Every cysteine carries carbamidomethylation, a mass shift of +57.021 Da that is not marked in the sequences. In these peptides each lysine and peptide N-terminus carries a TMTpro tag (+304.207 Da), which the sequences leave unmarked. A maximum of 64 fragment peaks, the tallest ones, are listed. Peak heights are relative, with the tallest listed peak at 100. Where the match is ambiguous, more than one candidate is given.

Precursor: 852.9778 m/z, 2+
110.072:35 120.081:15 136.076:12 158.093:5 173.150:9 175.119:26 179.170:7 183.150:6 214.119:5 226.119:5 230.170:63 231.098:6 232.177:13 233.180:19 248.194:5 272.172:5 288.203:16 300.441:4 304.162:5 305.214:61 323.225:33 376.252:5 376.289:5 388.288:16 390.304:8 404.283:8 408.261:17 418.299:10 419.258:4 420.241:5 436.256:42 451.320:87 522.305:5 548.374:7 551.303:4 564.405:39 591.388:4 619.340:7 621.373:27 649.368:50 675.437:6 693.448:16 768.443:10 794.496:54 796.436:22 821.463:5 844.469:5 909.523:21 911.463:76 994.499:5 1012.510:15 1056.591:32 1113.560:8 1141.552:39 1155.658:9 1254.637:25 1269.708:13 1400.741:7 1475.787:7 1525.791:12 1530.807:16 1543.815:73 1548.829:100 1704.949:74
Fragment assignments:
120.08	Imm-F
214.12	internal-NV
231.10	internal-TE
305.21	intact tag
408.26	a_1
436.26	b_1
451.32	y_1
522.31	a_2
564.41	y_2
621.37	a_3
649.37	b_3
675.44	y_3-H2O
693.45	y_3
768.44	a_4
794.50	y_4
796.44	b_4
844.47	precursor-NH3++
909.52	y_5
911.46	b_5
994.50	b_6-H2O
1012.51	b_6
1056.59	y_6
1113.56	a_7
1141.55	b_7
1155.66	y_7
1254.64	b_8
1269.71	y_8
1704.95	precursor
Best match: MNVFDTELK
Estimated probability: 0.99
PTMs: only the fixed ones
Calculated mass: 1703.9413 Da
Error: -0.2 ppm
Source protein: Sarcoplasmic/endoplasmic reticulum calcium ATPase 2 (ATP2A2, P16615)
Protein's organism: Homo sapiens
Observed mass: 1703.941 Da
Order taken from the database: none

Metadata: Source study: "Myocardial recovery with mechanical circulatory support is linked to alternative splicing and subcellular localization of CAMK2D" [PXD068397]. organism=Homo sapiens. The protease here was trypsin. The mass spectrometer used for acquisition was Q Exactive HF-X. Where isotope peaks gave a fragment's charge, it was converted to its singly charged m/z.